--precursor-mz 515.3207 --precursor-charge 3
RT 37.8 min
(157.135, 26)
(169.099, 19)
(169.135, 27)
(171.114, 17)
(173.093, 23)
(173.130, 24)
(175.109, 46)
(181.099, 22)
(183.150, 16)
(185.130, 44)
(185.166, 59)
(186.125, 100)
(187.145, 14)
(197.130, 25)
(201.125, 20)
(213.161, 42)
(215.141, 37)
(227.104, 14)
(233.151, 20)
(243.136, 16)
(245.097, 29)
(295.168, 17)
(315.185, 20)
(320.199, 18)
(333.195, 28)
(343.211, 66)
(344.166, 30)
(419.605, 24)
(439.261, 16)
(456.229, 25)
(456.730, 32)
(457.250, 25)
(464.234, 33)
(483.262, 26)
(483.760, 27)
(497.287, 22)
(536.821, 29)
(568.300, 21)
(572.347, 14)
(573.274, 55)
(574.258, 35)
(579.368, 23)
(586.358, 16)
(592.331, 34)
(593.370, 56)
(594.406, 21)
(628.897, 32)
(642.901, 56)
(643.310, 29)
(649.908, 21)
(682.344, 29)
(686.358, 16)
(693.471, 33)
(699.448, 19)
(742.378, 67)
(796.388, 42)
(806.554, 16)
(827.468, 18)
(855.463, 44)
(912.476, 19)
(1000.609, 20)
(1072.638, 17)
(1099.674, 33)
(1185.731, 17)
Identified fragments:
ion	m/z
b2-NH3	169.099
b2	186.125
b3-H2O	315.185
b3	333.195
b4	464.234
b10²⁺	536.821
b5	592.331
b11²⁺	593.370
b12²⁺	642.901
b13²⁺	699.448
b10	1072.638
b11	1185.731
Proposed peptide: GKFMKPGKVVLVLAG
ID confidence: secure
Other contenders: nothing close
Theoretical neutral mass: 1542.9320 Da | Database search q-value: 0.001 | Organism: Homo sapiens | Observed mass: 1542.940 Da

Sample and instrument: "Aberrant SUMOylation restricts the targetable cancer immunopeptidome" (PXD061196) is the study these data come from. Origin (species): Homo sapiens. The study asks how aberrant SUMOylation shapes the HLA class-I immunopeptidome of lymphoma and other cancer cells. A panel of lymphoma cell lines was profiled by HLA-I ligandomics, and selected lines were treated with the SUMOylation inhibitor subasumstat (TAK-981), IFN-gamma or both. This deposit holds a single HLA class-I ligand run from one untreated panel cell line. Experimental condition: strain: Karpas-1106P; material: cells (cell line); health: primary mediastinal large B-cell lymphoma; extract: HLA class-I bound peptides (W6/32 immunopurification). No protease was used to prepare these peptides. Acquisition details: instrument Q Exactive, fragmentation HCD.